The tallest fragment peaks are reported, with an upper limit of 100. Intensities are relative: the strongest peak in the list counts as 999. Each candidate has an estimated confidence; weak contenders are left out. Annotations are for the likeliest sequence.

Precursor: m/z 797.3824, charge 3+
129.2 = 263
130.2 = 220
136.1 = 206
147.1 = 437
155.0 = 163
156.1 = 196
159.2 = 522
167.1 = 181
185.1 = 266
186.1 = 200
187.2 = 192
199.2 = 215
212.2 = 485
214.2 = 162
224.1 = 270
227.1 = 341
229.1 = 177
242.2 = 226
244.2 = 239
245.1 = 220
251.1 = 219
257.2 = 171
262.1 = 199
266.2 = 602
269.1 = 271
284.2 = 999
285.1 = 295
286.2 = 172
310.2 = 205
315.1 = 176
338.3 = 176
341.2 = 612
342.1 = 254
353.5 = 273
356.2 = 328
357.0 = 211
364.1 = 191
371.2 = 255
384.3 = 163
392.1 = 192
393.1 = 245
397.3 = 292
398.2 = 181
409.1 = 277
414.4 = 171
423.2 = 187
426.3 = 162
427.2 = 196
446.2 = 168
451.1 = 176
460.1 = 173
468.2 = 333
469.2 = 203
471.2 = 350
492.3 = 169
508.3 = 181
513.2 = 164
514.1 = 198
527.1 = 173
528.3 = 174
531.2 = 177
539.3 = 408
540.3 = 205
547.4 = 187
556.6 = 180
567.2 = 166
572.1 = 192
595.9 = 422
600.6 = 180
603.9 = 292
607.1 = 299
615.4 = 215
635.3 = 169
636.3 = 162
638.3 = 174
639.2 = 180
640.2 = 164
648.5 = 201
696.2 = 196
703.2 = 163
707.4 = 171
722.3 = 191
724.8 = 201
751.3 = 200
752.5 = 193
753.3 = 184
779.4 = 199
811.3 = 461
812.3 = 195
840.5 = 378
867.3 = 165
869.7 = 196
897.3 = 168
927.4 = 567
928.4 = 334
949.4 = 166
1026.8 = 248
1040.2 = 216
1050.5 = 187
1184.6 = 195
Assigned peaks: 147.1 -> y1, 310.2 -> y2, 423.2 -> y3, 212.2 -> y3(2+), 1184.6 -> y10, 539.3 -> b8(2+), 603.9 -> b9(2+), 242.2 -> b2-H2O, 356.2 -> b3-NH3, 136.1 -> immonium Y
Sequences that fit:
#1 MKLY[Phospho]FVKSEPNT[Phospho]ANAILYK, probability 0.50
#2 MKLYFVKS[Phospho]EPNT[Phospho]ANAILYK, probability 0.40
Neutral mass: 2389.125 Da

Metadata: Sample from Mus musculus. Recorded on Orbitrap Fusion Lumos. The fragment scans are low resolution (about ±0.5 m/z).